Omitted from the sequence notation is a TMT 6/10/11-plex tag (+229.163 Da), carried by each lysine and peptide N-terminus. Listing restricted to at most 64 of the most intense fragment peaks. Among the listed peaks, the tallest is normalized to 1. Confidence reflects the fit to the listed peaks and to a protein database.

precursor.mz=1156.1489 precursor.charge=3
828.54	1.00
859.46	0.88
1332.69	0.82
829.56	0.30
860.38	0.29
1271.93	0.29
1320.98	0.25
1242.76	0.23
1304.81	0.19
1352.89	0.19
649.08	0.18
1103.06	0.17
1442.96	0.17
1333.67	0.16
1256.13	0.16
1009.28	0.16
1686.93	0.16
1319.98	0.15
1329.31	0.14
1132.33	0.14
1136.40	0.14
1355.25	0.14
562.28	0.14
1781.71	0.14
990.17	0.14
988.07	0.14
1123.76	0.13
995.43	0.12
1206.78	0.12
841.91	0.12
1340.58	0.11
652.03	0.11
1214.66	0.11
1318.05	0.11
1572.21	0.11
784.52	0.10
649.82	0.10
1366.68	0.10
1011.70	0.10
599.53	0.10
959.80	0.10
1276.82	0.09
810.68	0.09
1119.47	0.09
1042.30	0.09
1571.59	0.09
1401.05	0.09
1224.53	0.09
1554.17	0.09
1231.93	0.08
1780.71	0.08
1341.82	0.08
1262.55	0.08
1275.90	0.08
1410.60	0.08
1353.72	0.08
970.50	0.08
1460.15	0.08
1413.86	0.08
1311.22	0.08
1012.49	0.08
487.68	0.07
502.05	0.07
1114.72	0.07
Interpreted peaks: 562.28 y4+; 649.08 y5+ +S; 859.46 y7+ +PL; 1780.71 y15+; 1271.93 y22++; 1319.98 y23++ +P; 599.53 b4+; 828.54 b6+ +TQ; 1242.76 b10+; 1686.93 b14+; 1304.81 b22++; 970.50 y8-NH3+; 784.52 y14-H3PO4++; 841.91 y15-H3PO4++; 1262.55 y22-H2O++; 1311.22 y23-H2O++; 1214.66 a10+; 1442.96 b12+ or y26-H3PO4++; 1123.76 p-H3PO4+++; 829.56 b6+ M+1; 860.38 y7+ M+1
Match: IAANTQPSTESIEDDGS(ph)S(ph)GDDQPLSEEER - very likely
PTMs: phosphorylation on S17 and phosphorylation on S18
Chemical formula: C130[13C]4H215N36[15N]O66P2
Theoretical neutral mass: 3465.4185 Da
Precursor mass error: +1.8 ppm
Matched intensity: 47%
Protein: Inhibitor-2, isoform B (I-2, A8JNP7)
Precursor neutral mass: 3465.425 Da

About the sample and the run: The sample comes from Drosophila melanogaster. 500-600 oocytes or eggs homogenized, alkylated, acetone-precipitated, trypsin digested, TMT10plex labelled, pooled; high-pH reversed-phase fractionation or TiO2 phosphopeptide enrichment; nanoLC C18 on Orbitrap Fusion, HCD MS2 (global) or MSA SPS-MS3 / neutral-loss-triggered MS3 (phospho). Experimental condition: material: mature oocytes and activated unfertilized eggs (mixed in TMT set); extract: global proteome (high-pH reversed-phase fractions combined); mixed conditions: control and calcineurin-perturbed germline, oocyte and activated egg. Digestion enzyme: trypsin. The measurements were made on Orbitrap Fusion. The fragment scans are low resolution (about ±0.5 m/z).